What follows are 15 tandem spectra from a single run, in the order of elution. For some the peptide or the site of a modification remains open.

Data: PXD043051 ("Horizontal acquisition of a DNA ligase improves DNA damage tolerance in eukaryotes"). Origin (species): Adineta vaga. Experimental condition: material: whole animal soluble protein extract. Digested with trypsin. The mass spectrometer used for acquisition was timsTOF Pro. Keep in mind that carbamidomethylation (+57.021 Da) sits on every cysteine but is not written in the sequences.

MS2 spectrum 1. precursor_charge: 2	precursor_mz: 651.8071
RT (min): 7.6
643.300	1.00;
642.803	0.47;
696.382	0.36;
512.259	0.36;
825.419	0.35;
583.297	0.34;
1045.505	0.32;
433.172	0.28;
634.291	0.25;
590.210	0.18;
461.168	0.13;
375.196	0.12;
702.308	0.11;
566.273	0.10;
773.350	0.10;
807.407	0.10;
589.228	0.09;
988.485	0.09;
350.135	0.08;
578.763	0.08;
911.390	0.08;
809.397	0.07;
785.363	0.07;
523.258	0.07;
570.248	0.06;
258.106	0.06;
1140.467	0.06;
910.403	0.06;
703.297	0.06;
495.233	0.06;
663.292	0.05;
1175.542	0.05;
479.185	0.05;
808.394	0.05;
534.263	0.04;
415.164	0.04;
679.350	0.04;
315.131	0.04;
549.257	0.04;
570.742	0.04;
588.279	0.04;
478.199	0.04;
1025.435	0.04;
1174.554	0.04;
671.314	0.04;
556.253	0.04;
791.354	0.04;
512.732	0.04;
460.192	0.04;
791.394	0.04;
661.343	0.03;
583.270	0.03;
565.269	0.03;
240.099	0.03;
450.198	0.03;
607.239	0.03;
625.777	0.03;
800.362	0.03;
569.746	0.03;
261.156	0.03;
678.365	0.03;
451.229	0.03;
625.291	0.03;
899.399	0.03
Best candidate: unidentified

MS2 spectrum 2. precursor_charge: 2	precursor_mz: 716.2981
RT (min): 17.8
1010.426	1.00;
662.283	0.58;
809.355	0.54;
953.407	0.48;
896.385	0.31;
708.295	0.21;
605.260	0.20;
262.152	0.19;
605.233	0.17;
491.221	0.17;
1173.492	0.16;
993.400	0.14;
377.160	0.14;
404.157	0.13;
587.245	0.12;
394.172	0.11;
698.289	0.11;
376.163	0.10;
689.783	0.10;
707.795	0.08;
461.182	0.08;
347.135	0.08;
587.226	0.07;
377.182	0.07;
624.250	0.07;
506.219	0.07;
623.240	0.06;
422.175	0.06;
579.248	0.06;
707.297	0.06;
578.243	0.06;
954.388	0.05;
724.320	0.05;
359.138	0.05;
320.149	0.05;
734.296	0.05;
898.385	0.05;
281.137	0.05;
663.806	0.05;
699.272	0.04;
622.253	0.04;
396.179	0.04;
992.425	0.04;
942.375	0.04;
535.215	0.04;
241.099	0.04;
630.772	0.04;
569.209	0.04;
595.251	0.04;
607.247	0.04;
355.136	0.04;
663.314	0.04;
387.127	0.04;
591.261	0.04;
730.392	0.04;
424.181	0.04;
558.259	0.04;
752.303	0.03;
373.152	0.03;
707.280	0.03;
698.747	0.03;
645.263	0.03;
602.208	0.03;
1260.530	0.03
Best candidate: GGGSYGGSFGNNN(+0.98)SR
Assignment confidence: very likely, 95%
Formula: C57H82N20O24
Mass error: +0.4 ppm
Annotation: 262.15 y2 | 377.18 y3 | 491.22 y4 | 605.26 y5 | 662.28 y6 | 809.36 y7 | 896.39 y8 | 953.41 y9 | 1010.43 y10 | 1173.49 y11 | 587.25 y11^2 | 1260.53 y12 | 630.77 y12^2 | 422.18 b5 | 623.24 b8 | 645.26 y6-NH3 | 396.18 y7-H2O^2 | 992.43 y10-H2O | 993.40 y10-NH3 | 578.24 y11-H2O^2 | 622.25 y12-NH3^2 | 404.16 b5-H2O | 461.18 b6-H2O | 605.23 b8-H2O | 752.30 b9-H2O | 394.17 a5 | 595.25 a8 | 707.30 precursor-H2O^2 | 707.80 precursor-NH3^2

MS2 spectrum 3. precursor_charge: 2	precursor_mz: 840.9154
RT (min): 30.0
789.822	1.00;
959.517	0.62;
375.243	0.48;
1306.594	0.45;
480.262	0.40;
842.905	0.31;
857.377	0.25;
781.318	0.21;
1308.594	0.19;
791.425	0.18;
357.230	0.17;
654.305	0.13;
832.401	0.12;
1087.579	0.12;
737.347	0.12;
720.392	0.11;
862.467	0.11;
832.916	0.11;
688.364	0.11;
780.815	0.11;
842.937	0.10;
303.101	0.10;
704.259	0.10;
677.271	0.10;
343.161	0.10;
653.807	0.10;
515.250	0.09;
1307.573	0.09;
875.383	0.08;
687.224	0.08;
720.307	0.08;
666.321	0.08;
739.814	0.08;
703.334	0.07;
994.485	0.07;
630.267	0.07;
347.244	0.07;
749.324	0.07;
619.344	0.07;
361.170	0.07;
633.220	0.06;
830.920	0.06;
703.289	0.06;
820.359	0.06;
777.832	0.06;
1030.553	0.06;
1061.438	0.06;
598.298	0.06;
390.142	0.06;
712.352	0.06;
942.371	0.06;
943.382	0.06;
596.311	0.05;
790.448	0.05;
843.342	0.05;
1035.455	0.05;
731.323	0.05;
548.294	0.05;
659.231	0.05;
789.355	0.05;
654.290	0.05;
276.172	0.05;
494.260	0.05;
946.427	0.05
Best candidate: no peptide assigned

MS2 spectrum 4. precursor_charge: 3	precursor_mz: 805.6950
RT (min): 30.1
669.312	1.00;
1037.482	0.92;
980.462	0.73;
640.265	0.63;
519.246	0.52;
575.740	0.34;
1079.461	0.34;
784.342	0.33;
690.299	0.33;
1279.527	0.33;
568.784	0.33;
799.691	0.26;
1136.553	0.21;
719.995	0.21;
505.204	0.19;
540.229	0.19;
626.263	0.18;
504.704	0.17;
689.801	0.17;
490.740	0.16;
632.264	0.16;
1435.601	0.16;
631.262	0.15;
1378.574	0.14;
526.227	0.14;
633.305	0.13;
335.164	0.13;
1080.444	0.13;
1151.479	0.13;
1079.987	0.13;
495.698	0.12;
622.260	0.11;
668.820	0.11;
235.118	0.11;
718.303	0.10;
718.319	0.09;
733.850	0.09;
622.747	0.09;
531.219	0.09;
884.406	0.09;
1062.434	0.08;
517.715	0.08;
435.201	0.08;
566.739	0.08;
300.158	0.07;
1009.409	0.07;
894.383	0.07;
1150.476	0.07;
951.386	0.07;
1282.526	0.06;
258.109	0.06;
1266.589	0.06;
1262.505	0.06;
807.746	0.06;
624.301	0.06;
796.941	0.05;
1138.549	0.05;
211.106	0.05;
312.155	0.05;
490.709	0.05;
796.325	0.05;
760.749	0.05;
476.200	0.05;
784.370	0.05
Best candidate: EQP(+15.99)PEDPQAAAEVGPVDPHMER
Assignment confidence: long shot, 10%
Other possibilities: EQPP(+15.99)EDPQAAAEVGPVDPHMER (long shot, 10%); EQPPEDP(+15.99)QAAAEVGPVDPHMER (long shot, 10%); something unlisted (likely, 70%)
The doubt is over which residue is modified.
Annotation for the leading candidate: 435.20 y3 | 669.31 y5 | 335.16 y5^2 | 784.34 y6 | 980.46 y8 | 490.74 y8^2 | 1037.48 y9 | 519.25 y9^2 | 1136.55 y10 | 568.78 y10^2 | 633.31 y11^2 | 668.82 y12^2 | 258.11 b2 | 1079.46 b10 | 1279.53 b12 | 624.30 y11-H2O^2 | 1062.43 b10-NH3 | 1262.51 b12-NH3 | 799.69 precursor-H2O^3 | 211.11 internal-P(+15.99)P | 235.12 internal-PH | 300.16 internal-AEV | 312.16 internal-PVD

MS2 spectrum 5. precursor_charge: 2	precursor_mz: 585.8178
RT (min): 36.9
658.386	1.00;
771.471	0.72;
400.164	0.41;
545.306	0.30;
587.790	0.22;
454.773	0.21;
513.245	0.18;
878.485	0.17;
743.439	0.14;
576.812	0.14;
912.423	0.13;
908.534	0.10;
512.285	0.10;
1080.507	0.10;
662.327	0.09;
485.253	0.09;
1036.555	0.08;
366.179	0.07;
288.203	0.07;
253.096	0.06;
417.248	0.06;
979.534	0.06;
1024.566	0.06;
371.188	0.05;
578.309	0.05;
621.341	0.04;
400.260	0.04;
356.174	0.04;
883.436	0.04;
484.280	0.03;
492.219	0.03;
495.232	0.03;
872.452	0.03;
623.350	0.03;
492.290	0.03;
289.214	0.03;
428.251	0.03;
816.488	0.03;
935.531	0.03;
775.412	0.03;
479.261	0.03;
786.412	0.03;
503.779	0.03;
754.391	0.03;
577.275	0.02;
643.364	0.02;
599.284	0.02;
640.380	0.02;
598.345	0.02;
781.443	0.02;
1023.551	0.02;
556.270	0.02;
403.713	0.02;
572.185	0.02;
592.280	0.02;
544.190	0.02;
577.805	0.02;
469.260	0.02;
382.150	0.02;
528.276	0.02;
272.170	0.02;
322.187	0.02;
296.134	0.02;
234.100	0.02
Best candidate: none found

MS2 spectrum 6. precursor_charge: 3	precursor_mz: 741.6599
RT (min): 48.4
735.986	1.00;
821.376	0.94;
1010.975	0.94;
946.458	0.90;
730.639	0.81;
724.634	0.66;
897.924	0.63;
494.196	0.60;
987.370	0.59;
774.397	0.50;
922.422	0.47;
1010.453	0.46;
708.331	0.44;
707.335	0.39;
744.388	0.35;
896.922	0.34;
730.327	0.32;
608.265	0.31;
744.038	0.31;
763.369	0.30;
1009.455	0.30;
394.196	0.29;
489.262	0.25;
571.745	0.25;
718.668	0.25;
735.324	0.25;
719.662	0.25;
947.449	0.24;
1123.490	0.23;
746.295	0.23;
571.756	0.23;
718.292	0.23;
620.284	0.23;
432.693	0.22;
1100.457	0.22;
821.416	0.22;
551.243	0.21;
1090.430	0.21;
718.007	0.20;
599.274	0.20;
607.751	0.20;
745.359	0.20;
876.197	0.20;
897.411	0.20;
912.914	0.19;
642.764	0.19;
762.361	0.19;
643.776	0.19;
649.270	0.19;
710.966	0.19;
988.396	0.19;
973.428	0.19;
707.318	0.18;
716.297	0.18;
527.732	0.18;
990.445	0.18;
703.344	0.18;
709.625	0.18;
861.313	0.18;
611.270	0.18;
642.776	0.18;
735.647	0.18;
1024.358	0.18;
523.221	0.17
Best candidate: QDTDHFENINSTNWQSMR
Assignment confidence: very likely, 90%
Formula: C92H135N29O34S
Mass error: +5.9 ppm
Annotation: 707.34 y5 | 821.38 y6 | 922.42 y7 | 1009.46 y8 | 1123.49 y9 | 990.45 y16^2 | 987.37 b8 | 494.20 b8^2 | 1100.46 b9 | 607.75 b10^2 | 642.76 b11-NH3^2 | 735.65 precursor-H2O^3 | 735.99 precursor-NH3^3

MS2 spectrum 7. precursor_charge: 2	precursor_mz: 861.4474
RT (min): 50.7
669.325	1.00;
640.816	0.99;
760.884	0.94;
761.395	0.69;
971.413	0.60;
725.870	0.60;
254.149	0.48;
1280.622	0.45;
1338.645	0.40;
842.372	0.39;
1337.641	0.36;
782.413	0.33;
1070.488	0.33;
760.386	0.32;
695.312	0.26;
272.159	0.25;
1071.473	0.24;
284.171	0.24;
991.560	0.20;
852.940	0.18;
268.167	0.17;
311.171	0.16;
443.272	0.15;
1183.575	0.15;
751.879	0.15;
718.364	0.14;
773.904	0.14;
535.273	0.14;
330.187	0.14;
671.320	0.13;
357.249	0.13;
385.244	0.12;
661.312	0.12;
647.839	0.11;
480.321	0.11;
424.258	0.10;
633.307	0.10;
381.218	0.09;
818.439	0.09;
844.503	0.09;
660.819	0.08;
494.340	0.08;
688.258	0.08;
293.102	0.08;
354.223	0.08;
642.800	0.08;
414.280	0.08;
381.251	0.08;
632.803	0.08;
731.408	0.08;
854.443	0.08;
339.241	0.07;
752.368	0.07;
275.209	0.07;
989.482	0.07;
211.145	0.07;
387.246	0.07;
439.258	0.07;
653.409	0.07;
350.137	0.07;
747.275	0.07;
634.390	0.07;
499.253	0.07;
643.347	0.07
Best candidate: unidentified

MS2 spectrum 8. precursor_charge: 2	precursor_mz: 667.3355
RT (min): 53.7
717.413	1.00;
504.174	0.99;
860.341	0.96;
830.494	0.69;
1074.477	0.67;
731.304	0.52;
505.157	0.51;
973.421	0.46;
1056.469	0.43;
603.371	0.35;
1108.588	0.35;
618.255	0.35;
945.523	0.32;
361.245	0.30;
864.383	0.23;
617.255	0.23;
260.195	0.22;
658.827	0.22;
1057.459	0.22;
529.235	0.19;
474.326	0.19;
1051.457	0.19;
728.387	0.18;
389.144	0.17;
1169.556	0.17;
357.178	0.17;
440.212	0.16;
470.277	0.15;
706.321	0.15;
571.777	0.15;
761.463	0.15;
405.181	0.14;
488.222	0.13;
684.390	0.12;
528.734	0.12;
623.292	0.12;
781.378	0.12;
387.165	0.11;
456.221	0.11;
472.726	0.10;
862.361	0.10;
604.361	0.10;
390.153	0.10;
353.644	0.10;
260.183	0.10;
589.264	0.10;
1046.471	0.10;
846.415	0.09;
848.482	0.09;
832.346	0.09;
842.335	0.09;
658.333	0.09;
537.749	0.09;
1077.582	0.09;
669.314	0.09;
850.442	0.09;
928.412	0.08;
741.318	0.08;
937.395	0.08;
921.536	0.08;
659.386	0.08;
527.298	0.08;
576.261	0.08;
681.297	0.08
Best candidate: QD(-18.01)YDINELTIK
Assignment confidence: very likely, 85%
Other possibilities: something unlisted (long shot, 15%)
Formula: C59H92N14O21
Mass error: +0.2 ppm
Annotation: 260.20 y2 | 361.25 y3 | 474.33 y4 | 603.37 y5 | 717.41 y6 | 830.49 y7 | 945.52 y8 | 1108.59 y9 | 389.14 b3 | 504.17 b4 | 617.26 b5 | 731.30 b6 | 860.34 b7 | 973.42 b8 | 1074.48 b9 | 842.34 b7-H2O | 1056.47 b9-H2O | 1057.46 b9-NH3 | 1169.56 b10-H2O | 589.26 a5 | 832.35 a7 | 1046.47 a9 | 658.33 precursor-H2O^2 | 658.83 precursor-NH3^2 | 357.18 internal-INE

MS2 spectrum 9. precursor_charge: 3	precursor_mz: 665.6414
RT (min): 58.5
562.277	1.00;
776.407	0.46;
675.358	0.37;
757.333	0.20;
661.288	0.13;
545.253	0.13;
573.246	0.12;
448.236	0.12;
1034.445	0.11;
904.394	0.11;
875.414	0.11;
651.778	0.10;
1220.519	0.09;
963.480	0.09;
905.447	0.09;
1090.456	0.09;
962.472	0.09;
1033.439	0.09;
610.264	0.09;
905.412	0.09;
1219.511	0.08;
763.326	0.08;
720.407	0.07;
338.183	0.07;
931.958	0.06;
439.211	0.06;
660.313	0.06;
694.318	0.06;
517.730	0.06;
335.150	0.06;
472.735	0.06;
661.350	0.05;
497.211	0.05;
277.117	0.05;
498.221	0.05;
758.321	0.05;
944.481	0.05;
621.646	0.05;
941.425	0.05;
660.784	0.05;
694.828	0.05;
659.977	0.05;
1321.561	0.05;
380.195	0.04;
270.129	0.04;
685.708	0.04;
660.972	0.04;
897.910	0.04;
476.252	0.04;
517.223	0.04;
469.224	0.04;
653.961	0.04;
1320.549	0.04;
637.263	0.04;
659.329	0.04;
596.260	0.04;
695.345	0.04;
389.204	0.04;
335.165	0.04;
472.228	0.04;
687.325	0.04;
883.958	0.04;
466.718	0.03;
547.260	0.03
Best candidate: none found

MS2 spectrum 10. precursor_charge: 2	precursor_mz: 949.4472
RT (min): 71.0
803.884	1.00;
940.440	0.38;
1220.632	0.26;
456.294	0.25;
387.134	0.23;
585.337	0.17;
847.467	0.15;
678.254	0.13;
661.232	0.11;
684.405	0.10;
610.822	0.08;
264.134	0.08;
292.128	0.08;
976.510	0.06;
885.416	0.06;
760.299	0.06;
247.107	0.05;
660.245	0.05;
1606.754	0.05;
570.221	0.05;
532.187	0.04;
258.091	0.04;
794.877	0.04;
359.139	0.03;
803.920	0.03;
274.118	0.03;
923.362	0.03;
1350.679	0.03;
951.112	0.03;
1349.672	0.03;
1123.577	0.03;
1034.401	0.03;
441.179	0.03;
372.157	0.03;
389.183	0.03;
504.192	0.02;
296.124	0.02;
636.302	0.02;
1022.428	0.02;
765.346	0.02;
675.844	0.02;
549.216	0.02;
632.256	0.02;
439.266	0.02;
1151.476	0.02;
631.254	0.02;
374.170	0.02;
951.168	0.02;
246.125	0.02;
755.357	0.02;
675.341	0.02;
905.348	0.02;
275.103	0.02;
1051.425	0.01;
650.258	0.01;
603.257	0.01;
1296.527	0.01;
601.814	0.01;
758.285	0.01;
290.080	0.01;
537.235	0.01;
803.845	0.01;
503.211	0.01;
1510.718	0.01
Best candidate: no reliable match

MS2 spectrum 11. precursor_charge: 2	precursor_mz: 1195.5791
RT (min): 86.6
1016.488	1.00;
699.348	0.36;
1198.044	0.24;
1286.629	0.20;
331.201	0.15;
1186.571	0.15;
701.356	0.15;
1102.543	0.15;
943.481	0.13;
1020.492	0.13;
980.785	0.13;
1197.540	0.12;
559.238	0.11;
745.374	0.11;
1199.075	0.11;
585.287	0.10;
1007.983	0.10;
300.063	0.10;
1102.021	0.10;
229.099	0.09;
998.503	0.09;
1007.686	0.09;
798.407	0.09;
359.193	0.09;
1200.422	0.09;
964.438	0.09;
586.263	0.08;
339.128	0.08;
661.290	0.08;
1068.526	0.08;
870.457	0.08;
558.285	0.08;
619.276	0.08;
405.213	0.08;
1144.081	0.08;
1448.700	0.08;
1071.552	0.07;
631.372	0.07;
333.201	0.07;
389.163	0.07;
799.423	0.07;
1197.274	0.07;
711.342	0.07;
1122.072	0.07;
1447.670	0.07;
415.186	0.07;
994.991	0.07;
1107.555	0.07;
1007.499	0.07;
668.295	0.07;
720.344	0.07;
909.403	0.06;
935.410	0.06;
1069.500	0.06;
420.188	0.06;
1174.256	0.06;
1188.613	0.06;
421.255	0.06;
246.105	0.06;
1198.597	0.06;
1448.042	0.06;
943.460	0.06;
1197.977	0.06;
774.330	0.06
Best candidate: none found

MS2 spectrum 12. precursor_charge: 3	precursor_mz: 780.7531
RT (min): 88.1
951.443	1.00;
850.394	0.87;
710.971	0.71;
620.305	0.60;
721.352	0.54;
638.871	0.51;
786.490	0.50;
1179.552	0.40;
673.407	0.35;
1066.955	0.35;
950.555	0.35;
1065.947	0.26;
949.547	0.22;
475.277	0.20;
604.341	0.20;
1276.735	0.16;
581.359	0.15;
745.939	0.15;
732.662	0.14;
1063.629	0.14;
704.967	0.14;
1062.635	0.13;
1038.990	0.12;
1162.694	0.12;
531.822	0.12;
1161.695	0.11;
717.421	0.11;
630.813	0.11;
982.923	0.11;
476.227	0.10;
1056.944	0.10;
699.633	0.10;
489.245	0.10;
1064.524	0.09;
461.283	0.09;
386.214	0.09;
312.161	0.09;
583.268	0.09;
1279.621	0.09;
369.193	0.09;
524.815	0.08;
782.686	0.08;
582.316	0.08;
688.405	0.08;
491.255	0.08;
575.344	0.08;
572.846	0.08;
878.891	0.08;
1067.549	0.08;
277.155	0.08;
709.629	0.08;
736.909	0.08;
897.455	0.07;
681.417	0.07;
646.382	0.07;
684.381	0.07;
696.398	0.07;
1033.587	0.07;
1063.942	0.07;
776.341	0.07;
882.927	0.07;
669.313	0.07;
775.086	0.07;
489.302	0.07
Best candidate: not identified

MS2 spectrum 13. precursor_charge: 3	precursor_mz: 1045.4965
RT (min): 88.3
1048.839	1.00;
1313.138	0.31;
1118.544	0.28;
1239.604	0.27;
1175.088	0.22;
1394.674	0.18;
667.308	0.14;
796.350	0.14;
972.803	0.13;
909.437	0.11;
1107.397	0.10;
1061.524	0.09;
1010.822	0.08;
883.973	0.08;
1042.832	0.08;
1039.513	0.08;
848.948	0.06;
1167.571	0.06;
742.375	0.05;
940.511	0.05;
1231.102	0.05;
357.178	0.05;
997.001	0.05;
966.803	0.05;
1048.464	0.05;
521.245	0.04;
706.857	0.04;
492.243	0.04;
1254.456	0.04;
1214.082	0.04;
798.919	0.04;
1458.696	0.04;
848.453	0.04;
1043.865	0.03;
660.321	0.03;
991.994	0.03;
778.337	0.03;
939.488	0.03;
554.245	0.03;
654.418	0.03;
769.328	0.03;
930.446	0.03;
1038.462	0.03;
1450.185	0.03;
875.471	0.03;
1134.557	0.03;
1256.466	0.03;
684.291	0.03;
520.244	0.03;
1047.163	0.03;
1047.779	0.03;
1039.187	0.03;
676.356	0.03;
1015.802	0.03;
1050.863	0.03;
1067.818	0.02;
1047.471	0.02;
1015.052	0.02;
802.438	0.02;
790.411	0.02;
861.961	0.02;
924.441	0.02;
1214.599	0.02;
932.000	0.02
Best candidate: KVLDVVANSNQEDALVALFDCDYDYEK isolated at M+1
Assignment confidence: very likely, 90%
Formula: C137H209N33O49S
Annotation: 554.25 y4 | 1107.40 y8 | 1254.46 y9 | 769.33 y12^2 | 1047.47 y17^2 | 654.42 b6 | 706.86 b13^2 | 742.38 b14^2 | 798.92 b15^2 | 848.45 b16^2 | 883.97 b17^2 | 940.51 b18^2 | 1038.46 y17-H2O^2 | 1394.67 b13-H2O | 790.41 b15-NH3^2 | 875.47 b17-NH3^2 | 932.00 b18-NH3^2 | 848.95 b16^2 13C

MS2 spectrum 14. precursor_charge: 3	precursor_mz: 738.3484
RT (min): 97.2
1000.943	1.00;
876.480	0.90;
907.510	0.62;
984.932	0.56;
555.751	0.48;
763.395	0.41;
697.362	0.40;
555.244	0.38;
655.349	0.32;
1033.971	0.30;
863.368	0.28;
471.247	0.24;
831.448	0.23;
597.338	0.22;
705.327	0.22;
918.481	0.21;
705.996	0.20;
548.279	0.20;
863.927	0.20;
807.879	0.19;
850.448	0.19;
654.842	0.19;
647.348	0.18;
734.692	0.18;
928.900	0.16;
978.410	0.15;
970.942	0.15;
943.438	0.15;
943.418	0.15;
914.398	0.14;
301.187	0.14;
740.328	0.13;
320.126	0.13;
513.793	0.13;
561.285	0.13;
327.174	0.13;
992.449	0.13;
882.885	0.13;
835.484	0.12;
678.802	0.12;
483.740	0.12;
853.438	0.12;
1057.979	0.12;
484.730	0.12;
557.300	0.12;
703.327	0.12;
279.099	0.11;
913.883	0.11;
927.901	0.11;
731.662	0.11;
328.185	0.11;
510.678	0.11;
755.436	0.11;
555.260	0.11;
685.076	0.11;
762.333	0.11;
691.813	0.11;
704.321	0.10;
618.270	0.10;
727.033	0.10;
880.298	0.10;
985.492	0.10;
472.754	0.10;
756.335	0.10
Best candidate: no confident match

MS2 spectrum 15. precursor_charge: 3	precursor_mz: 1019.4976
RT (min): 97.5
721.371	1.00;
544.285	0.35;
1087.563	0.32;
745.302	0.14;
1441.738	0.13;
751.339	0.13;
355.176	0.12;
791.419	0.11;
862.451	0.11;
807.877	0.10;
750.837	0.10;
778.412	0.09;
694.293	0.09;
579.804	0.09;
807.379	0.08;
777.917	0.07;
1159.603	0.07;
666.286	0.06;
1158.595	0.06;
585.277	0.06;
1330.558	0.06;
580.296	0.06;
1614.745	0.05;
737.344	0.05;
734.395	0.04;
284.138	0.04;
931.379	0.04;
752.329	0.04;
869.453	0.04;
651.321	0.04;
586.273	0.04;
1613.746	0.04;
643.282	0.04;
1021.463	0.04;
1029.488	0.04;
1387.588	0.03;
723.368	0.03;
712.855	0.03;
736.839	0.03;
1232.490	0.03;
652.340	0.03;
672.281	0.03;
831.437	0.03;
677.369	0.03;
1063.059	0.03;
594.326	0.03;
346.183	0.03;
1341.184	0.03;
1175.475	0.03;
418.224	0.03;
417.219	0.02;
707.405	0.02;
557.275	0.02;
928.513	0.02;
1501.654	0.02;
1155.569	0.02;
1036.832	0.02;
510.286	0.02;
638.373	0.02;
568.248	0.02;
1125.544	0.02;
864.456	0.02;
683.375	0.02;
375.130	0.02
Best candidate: none found